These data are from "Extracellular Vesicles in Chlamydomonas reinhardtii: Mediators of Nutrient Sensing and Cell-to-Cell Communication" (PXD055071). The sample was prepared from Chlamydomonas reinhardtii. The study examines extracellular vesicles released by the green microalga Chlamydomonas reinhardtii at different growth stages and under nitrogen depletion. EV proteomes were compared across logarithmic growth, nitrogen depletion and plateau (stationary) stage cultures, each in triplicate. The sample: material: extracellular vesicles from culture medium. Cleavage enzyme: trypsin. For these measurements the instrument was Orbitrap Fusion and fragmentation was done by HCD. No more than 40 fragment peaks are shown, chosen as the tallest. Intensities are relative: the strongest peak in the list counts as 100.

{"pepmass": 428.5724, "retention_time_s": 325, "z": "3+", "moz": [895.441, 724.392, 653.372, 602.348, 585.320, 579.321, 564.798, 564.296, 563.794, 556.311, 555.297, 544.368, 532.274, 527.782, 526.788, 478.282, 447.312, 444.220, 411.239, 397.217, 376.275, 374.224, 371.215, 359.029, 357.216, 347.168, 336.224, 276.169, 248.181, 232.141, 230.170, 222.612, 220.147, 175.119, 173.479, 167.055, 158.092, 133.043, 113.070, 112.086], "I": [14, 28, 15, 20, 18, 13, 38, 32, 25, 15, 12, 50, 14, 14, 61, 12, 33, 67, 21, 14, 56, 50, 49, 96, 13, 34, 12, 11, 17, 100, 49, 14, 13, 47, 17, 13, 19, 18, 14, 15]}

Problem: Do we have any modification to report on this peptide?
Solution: Yes, record a TMT 6/10/11-plex tag on the N-terminus and deamidation on N8.

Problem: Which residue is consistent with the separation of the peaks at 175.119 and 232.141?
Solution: A gap of 57.022 fits glycine (G), residue mass 57.021.

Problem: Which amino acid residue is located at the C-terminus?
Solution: R, that is, arginine.

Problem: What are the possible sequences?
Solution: (+229.16)-GSPNRVPN(+0.98)GR
Assignment confidence: 99%

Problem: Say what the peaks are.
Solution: [(175.12, "y1"), (232.14, "y2"), (347.17, "y3"), (444.22, "y4"), (222.61, "y4^2"), (374.22, "b2"), (585.32, "b4"), (371.22, "b5^2"), (526.79, "b8^2"), (555.30, "b9^2"), (158.09, "y1-17"), (724.39, "b5-17"), (112.09, "imm. R-17"), (230.17, "tag ion")]

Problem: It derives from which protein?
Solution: 1,3-beta-glucan synthase (CHLRE_03g198200v5, A0A2K3DYT3), residues 765 to 774.

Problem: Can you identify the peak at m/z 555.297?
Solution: m/z: 555.297 | Ion: b9^2 | Description: the first 9 residues (GSPNRVPNG), charge 2+

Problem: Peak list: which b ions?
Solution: b2, b4, b5, b8 and b9.

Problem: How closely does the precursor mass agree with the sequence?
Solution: Referenced to the computed m/z of 428.5721, the error is +0.7 ppm.